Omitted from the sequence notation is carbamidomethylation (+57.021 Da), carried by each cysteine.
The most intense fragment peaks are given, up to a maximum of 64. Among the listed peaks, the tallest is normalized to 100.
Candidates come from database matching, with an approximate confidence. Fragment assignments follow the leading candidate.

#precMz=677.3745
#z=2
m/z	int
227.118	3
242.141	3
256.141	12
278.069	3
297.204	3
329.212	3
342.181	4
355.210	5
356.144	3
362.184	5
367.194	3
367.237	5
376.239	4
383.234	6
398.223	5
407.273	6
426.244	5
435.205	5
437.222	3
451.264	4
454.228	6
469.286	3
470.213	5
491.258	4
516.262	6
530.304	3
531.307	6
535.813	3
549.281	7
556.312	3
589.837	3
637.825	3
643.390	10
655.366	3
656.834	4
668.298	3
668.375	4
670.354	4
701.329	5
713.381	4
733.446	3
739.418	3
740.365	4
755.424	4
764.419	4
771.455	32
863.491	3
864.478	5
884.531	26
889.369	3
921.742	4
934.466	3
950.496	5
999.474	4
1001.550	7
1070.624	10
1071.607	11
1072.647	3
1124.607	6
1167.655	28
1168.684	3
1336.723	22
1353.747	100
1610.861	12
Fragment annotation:
- 530.304: y4
- 643.390: y5
- 771.455: y6
- 884.531: y7
- 1070.624: y8
- 535.813: y8^2
- 1167.655: y9
- 470.213: b3
- 256.141: a2
- 668.375: precursor-18^2
- 1353.747: precursor
Ranked matches:
- WPWIQINLQR [confident, 99%]
Modifications: none; Chemical formula: C65H96N18O14; Backbone bonds with an ion: 6 of 9; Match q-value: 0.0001; From protein: EGF-like repeat and discoidin I-like domain-containing protein 3 (EDIL3, O43854); Organism: Homo sapiens; Precursor neutral mass: 1352.734 Da

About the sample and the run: The sample was sourced from Homo sapiens. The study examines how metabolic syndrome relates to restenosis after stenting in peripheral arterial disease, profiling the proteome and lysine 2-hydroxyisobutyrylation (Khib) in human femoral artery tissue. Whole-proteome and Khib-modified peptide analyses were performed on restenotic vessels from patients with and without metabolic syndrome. The protease here was trypsin. Instrument used: timsTOF Pro. These are deconvoluted peaks, so an ion of higher charge, the precursor included, can appear at its 1+ m/z.